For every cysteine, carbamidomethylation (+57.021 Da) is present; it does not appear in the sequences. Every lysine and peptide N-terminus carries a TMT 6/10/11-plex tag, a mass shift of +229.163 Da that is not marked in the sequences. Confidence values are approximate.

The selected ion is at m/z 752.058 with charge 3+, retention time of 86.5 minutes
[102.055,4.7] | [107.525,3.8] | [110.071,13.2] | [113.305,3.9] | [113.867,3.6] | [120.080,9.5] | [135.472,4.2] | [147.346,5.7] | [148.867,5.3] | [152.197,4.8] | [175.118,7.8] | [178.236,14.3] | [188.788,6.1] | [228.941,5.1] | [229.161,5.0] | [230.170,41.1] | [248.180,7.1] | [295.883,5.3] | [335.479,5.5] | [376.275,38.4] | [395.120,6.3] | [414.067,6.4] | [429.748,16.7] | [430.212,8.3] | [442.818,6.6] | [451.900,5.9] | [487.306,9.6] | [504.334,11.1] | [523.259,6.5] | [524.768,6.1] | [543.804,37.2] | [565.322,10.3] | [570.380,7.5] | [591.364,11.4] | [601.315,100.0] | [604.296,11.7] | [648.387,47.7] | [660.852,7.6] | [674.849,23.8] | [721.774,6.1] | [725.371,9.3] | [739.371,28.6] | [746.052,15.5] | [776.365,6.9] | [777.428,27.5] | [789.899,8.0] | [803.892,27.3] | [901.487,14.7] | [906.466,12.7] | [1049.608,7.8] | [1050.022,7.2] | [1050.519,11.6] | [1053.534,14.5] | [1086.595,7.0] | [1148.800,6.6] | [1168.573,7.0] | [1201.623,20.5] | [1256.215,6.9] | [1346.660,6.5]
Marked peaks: [(376.275, "y1"), (504.334, "y2"), (591.364, "y3"), (648.387, "y4"), (777.428, "y5"), (906.466, "y6"), (1053.534, "y7"), (1168.573, "y8"), (429.748, "b5^2"), (1086.595, "b7"), (543.804, "b7^2"), (1201.623, "b8"), (601.315, "b8^2"), (674.849, "b9^2"), (739.371, "b10^2"), (803.892, "b11^2"), (487.306, "y2-NH3"), (746.052, "precursor-H2O^3"), (102.055, "Imm-E"), (120.080, "Imm-F"), (230.170, "whole tag")]
Proposed sequence: TRLEELDDFEEGSQK
Confidence: secure
Modifications: only the fixed ones | Calculated mass: 2253.1531 Da | Explained intensity: 65% | Organism: Felis catus | Measured neutral mass: 2253.152 Da | Order not fixed by the main ion series: T1-E5, L6-D7

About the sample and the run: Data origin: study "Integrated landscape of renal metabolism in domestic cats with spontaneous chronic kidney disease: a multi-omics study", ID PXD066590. The analysed material came from Felis catus. Recorded for this sample: material: kidney cortex. Digestion enzyme: trypsin. Instrument: Orbitrap Fusion Lumos.